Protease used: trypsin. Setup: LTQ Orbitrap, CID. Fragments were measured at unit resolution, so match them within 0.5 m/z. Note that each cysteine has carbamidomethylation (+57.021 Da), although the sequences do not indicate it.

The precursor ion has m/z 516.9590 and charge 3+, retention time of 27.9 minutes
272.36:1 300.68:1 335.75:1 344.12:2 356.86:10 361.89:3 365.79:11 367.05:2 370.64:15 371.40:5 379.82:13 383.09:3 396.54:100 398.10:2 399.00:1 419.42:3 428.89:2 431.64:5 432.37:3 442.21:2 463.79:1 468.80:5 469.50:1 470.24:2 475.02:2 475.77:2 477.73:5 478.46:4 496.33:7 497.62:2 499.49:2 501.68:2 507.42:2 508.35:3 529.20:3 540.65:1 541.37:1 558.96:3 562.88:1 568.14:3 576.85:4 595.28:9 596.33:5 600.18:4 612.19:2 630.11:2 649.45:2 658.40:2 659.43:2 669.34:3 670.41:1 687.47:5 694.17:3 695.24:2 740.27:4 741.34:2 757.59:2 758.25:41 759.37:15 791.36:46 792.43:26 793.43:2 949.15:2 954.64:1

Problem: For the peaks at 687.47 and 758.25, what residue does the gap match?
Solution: The observed gap, 70.78, agrees with the residue mass of alanine (A), 71.04.

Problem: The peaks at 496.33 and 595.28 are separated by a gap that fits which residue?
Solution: Here the gap is 98.95, a match for valine (V) with its residue mass of 99.07.

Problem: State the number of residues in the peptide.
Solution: The peptide is 15 residues long.

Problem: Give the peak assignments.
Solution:
* 496.33 = y4
* 595.28 = y5
* 694.17 = y6
* 791.36 = y7
* 396.54 = y7²⁺
* 431.64 = y8²⁺
* 529.20 = b5
* 600.18 = b6
* 687.47 = b7
* 344.12 = b7²⁺
* 758.25 = b8
* 379.82 = b8²⁺
* 477.73 = b10²⁺
* 576.85 = b12²⁺
* 740.27 = b8-H2O
* 370.64 = b8-H2O²⁺
* 695.24 = y6 M+1
* 741.34 = b8-H2O M+1
* 759.37 = b8 M+1
* 792.43 = y7 M+1

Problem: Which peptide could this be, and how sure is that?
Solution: AKETVASAPVVVYSK - secure, 99%

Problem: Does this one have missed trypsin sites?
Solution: Missed cleavage count: 1; located after K2.